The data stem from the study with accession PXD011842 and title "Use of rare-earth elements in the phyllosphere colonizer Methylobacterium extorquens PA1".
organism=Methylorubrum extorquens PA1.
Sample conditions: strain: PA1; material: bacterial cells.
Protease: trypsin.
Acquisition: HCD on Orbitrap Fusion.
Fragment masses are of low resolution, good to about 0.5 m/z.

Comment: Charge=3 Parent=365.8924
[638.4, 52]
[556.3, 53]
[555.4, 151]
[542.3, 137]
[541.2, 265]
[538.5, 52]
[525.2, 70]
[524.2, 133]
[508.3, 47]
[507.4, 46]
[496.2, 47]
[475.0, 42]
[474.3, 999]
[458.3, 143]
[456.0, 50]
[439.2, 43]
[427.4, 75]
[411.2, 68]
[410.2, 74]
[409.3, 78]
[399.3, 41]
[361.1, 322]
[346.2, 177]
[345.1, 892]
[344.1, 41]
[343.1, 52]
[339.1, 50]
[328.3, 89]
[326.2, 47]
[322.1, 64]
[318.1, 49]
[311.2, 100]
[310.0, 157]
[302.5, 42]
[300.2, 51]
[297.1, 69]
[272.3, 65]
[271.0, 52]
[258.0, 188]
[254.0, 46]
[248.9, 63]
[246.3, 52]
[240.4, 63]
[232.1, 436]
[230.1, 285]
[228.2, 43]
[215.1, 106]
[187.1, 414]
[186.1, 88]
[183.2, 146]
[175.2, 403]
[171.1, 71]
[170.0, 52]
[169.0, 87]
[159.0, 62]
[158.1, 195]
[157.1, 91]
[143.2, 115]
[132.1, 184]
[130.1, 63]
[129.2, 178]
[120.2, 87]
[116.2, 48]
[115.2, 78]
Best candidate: GQKINPIGLR [99%]
Modifications: none
Formula: C48H86N16O13
Precursor mass error: -0.6 ppm
Matched intensity: 32%
From protein: Small ribosomal subunit protein uS3 (rpsC, A0A1S1P4Z3)
Fragment ions: y1-H2O (157.1) | a2 or y1-NH3 (158.1) | b2-NH3 (169.0) | y1 (175.2) | b2 (186.1) | b3-NH3 (297.1) | y3 (345.1) | b4-H2O (409.3) | b4 (427.4) | y4 (458.3) | b5-NH3 (524.2) | b5 (541.2) | y5 (555.4) | y5 isotope (556.3) | b6 (638.4)